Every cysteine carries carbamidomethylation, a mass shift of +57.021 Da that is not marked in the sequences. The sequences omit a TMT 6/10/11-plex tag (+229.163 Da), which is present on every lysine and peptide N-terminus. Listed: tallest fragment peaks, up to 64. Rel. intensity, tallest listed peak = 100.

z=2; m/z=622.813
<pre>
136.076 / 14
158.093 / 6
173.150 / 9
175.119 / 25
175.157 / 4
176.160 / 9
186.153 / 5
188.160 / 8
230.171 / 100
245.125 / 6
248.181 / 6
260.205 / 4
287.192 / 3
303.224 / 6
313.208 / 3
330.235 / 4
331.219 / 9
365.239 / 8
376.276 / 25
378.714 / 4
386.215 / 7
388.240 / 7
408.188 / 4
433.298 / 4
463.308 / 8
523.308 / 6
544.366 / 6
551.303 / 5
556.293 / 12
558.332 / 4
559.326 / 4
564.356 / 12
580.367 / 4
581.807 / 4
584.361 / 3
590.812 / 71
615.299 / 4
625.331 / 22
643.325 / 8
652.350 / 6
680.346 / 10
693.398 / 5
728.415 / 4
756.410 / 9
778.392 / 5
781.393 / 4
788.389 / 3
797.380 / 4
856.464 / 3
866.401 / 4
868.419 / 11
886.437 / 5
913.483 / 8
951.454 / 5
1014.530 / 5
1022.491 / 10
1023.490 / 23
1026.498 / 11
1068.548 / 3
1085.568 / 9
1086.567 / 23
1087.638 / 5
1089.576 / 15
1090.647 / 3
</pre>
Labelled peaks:
175.12: y1 +R
625.33: y5
797.38: y7 +GD
868.42: y8 +A
158.09: y1-NH3
245.13: y2-NH3
408.19: y3-NH3
556.29: b4-CH4SO
643.33: b5-CH4SO
756.41: b6-CH4SO
590.81: parent-CH4SO^2
136.08: imm Y
230.17: whole tag
Putative peptide: M[+15.9949]AGDSLYSR (0.90)
PTMs: oxidation on M1
Calculated mass: 1243.6070 Da
Matched intensity: 45%
Bond coverage: 4 of 8
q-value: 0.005
Source protein: Actin-binding LIM protein 2 (Ablim2, Q8BL65)
Protein's organism: Mus musculus

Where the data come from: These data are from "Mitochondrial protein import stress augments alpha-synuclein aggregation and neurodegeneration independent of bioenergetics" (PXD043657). Sample species: Mus musculus. Peptides were generated by digestion with trypsin. Spectra were acquired on Orbitrap Fusion Lumos.